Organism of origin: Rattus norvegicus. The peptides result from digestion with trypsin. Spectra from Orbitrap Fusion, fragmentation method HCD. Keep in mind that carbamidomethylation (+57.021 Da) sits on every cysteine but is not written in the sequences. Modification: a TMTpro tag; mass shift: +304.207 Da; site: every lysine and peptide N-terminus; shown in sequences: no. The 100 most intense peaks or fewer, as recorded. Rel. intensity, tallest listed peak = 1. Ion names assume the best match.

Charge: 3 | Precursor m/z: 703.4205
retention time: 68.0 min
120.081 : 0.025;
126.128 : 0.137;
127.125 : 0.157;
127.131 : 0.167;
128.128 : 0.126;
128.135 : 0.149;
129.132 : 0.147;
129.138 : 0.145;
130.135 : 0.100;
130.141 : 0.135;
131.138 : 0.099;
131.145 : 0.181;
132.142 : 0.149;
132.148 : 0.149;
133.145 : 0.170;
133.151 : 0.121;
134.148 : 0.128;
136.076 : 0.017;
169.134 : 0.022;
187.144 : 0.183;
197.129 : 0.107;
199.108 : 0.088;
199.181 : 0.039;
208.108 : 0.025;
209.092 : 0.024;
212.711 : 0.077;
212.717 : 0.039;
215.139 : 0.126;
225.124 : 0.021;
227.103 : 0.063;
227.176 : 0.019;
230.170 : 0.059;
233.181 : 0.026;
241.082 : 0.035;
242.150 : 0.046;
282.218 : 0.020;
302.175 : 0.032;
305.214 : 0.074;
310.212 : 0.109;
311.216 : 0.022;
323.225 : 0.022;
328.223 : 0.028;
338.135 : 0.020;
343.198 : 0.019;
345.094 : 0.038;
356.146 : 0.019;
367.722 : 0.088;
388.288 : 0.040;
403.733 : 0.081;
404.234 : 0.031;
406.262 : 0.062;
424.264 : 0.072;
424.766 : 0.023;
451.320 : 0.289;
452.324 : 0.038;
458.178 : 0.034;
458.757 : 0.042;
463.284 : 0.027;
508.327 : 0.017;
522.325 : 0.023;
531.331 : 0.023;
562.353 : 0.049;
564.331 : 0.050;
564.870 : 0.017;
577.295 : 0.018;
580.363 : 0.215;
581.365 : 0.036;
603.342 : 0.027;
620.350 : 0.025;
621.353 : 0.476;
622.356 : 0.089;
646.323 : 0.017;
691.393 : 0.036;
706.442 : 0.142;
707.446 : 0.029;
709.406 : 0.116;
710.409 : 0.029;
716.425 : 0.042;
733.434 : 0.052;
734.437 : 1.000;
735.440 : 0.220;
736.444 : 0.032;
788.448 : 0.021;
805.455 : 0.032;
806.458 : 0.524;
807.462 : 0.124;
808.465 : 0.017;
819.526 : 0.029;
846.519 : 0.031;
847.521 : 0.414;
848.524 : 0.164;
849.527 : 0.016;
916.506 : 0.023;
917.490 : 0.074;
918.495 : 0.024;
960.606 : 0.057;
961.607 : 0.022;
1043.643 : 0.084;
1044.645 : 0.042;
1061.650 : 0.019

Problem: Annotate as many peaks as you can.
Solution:
y(1) +K 451.320
y(2) +E 580.363
y(3) +E 709.406
y(4) +P 806.458
y(4)^2 403.733
b(1) +T 406.262
b(2) +G 463.284
b(3) +T 564.331
b(4) +G 621.353
b(5) +L 734.437
b(6) +L 847.521
b(7) +L 960.606
b(8) +T 1061.650
y(2)-H2O 562.353
y(3)-H2O 691.393
y(4)-H2O 788.448
y(5)-H2O 916.506
y(5)-NH3 917.490
y(5)-H2O^2 458.757
b(4)-H2O 603.342
b(5)-H2O 716.425
b(8)-H2O 1043.643
a(5) 706.442
a(6) 819.526
internal LT-CO 187.144
internal LT-H2O 197.129
internal PE-CO 199.108
internal LL-CO 199.181
internal PE-H2O 209.092
internal LT 215.139
internal PE 227.103
internal LL 227.176
internal LQ 242.150
internal LLT-H2O 310.212
internal LLT 328.223
internal PEE-H2O 338.135
internal TLQ 343.198
internal PEE 356.146
tag ion 305.214
tag reporter 126.128
tag reporter 127.125
tag reporter 127.131
tag reporter 128.128
tag reporter 128.135
tag reporter 129.132
tag reporter 129.138
tag reporter 130.135
tag reporter 130.141
tag reporter 131.138
tag reporter 131.145
tag reporter 132.142
tag reporter 132.148
tag reporter 133.145
tag reporter 133.151
tag reporter 134.148
internal LLT-H2O M+1 311.216
y(4)^2 M+1 404.234
y(1) M+1 452.324
y(2) M+1 581.365
b(4) M+1 622.356
a(5) M+1 707.446
y(3) M+1 710.409
b(5) M+1 735.440
b(5) M+2 736.444
y(4) M+1 807.462
y(4) M+2 808.465
b(6) M+1 848.524
b(6) M+2 849.527
y(5)-NH3 M+1 918.495
b(7) M+1 961.607
b(8)-H2O M+1 1044.645

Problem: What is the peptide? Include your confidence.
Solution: TGTGLLLTLQPEEK
Assignment confidence: 99%

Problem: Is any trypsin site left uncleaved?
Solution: None were missed.

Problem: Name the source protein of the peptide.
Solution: Glucosylceramidase (Gba1, B2RYC9), residues 80 to 93.

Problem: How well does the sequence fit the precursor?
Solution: Calculation gives m/z 703.4201, hence an error of +0.5 ppm.